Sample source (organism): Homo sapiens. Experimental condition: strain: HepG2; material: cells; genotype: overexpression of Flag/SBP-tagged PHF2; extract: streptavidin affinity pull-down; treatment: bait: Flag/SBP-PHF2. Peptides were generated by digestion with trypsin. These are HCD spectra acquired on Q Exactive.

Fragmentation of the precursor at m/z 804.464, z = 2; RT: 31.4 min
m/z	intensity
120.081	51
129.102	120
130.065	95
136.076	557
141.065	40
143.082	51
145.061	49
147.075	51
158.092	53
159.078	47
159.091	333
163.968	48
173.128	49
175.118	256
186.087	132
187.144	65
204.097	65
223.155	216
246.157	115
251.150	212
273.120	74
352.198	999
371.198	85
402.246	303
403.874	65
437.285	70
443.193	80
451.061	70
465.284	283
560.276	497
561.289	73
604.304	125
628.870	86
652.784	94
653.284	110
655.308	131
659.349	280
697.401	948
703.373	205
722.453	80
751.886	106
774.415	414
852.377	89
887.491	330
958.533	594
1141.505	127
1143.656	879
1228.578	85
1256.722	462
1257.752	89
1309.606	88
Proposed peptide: TLHIK[+57.0215]ALAVSDLNR - 0.90
Modified residues: carbamidomethylation on K5 | Formula: C70H122N22O21 | Theoretical neutral mass: 1606.9155 Da | Matched intensity: 62% | Bond coverage: 10 of 13 | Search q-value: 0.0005 | Stretches of unproven order: T1-L2, S10-D11, L12-N13
Fragment matches: 158.09 [y1-NH3], 175.12 [y1], 187.14 [a2], 223.16 [int LH-CO], 251.15 [int LH], 352.20 [b3], 402.25 [y3], 437.29 [a4], 465.28 [b4], 604.30 [y5], 628.87 [y11 2+], 697.40 [y12 2+], 703.37 [y6], 774.42 [y7], 887.49 [y8], 958.53 [y9], 1143.66 [y10], 1256.72 [y11]